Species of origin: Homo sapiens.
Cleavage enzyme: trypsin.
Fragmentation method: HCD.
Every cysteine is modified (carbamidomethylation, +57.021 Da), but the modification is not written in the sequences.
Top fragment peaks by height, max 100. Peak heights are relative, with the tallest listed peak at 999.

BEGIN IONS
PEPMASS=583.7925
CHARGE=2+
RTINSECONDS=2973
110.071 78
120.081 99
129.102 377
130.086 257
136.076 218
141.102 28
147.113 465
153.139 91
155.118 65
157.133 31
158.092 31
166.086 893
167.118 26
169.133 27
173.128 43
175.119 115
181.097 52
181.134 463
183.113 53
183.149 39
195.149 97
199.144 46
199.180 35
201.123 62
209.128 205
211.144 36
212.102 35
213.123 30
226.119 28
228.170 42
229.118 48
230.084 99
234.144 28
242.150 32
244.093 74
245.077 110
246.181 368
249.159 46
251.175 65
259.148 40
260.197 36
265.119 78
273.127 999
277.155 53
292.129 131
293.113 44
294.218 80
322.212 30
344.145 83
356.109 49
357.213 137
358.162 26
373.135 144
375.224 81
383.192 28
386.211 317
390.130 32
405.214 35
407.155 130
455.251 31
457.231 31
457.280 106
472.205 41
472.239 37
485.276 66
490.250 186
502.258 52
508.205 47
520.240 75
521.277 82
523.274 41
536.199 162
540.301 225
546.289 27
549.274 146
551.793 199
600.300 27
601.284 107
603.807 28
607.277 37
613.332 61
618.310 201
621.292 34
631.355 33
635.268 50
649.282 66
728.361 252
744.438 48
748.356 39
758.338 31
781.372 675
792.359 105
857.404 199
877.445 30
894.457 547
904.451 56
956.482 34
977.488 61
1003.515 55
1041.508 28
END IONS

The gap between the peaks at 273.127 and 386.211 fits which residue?
Here the gap is 113.084, a match for leucine or isoleucine (L/I) with its residue mass of 113.084.

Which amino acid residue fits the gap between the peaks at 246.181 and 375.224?
The gap is 129.043, which matches glutamate (E), residue mass 129.043.

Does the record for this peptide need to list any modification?
Yes, list acetylation on the N-terminus.

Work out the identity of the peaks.
147.113 [y1 +K], 246.181 [y2 +V], 375.224 [y3 +E], 490.250 [y4 +D], 618.310 [y5 +Q], 781.372 [y6 +Y], 894.457 [y7 +I], 273.127 [b2 +[+42.0106]-VM], 386.211 [b3 +I], 549.274 [b4 +Y], 792.359 [b6 +QD], 129.102 [y1-H2O], 130.086 [y1-NH3], 228.170 [y2-H2O], 357.213 [y3-H2O], 472.239 [y4-H2O], 600.300 [y5-H2O], 601.284 [y5-NH3], 521.277 [a4], 201.123 [int EV-CO], 229.118 [int EV], 244.093 [int QD], 245.077 [int DE], 249.159 [int IY-CO], 277.155 [int IY], 292.129 [int YQ], 344.145 [int DEV], 373.135 [int QDE], 405.214 [int IYQ], 407.155 [int YQD], 472.205 [int QDEV], 520.240 [int IYQD], 536.199 [int YQDE], 136.076 [imm Y]

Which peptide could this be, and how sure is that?
* [+42.0106]-VMIYQDEVK (prob. 99%)

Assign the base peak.
For m/z 273.127, the assignment is b2: the first 2 residues (VM), charge 1+.